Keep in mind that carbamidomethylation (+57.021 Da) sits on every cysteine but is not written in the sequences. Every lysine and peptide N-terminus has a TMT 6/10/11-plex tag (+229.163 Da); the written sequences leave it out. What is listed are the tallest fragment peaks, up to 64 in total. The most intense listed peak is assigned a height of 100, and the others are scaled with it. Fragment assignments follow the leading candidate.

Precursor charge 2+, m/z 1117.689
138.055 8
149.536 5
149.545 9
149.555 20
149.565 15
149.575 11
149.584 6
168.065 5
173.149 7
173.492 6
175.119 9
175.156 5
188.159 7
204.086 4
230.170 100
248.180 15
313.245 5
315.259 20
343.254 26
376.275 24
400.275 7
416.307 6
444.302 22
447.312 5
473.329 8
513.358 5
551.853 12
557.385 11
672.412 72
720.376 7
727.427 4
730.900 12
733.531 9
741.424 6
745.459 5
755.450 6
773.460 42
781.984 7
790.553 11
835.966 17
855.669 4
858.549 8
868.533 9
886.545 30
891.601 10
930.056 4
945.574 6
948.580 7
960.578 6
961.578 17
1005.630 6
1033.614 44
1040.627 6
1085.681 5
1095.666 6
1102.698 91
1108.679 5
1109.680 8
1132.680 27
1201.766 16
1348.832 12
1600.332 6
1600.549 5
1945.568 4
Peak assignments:
- 230.17: whole tag
- 1102.70: y6
- 672.41: b4
- 1033.61: b7
- 773.46: b5
- 886.55: b6
- 1132.68: b8
- 343.25: b1
- 376.28: y1
- 444.30: b2
- 315.26: a1
- 1201.77: y7
- 1348.83: y8
- 557.39: b3
- 790.55: y3
- 891.60: y4
- 868.53: b6-18
- 733.53: y2
- 858.55: a6
- 781.98: y10^2+
- 416.31: a2
- 755.45: b5-18
- 1085.68: y6-17
- 1108.68: precursor-18^2+
- 930.06: b13^2+
- 727.43: internal-PNTGK
Top candidate: LTLDTIFVPNTGKK
Confidence in the match: near certain, 99%
Mods: only the fixed ones
Formula: C95[13C]12H179N20[15N]3O27
Calculated monoisotopic mass: 2233.3654 Da
Explained intensity: 67%
Bond coverage: 12 of 13
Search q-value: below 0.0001
Neutral mass: 2233.363 Da
Order taken from the database: P9-N10

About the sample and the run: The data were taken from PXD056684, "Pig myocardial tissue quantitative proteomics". The sample was taken from Sus scrofa domesticus. Sample details: strain: Large White; material: myocardial tissue. The digest was prepared with trypsin. Instrument: Orbitrap Fusion; fragmentation: HCD.